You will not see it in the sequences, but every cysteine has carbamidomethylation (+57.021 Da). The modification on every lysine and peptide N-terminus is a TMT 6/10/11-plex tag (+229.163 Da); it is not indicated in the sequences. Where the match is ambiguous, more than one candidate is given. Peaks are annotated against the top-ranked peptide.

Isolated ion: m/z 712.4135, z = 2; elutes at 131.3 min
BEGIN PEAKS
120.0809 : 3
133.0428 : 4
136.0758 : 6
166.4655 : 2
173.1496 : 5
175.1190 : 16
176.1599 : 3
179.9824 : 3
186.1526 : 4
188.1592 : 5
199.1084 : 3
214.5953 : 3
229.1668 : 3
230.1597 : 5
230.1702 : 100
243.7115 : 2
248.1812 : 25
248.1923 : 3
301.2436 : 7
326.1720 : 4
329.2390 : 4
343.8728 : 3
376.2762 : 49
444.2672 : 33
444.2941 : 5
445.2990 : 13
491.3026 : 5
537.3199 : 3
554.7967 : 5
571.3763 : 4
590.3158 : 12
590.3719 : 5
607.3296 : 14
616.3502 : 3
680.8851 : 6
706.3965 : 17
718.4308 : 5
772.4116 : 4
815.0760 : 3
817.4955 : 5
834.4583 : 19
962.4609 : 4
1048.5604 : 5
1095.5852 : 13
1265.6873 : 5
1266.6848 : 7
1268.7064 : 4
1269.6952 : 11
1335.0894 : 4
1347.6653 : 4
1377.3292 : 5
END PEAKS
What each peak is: y1 +K at 376.2762, y2 +D at 491.3026, y3 +V at 590.3719, y4 +Q at 718.4308, y5 +V at 817.4955, y7 +DY at 1095.5852, b1 +V at 329.2390, b2 +D at 444.2672, b3 +Y at 607.3296, b4 +V at 706.3965, b5 +Q at 834.4583, b7 +VD at 1048.5604, a1 at 301.2436, imm Y at 136.0758, intact tag at 230.1702
Peptide call: VDYVQVDK (99%)
Modifications: only the fixed ones | Calculated mass: 1422.8124 Da | Cleavages seen: 7 of 7 | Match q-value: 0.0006 | Organism: Homo sapiens | Observed mass: 1422.812 Da | Order taken from the database: none

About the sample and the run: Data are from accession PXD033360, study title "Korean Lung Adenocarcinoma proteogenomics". Origin (species): Homo sapiens. Recorded for this sample: material: lung tissue; clinical group: never-smoker lung adenocarcinoma without EGFR or ALK alteration; extract: tryptic peptides, high-pH reversed-phase fraction, global proteome; fraction: 15. Digested with trypsin. The instrument was Q Exactive, and the fragmentation method was HCD.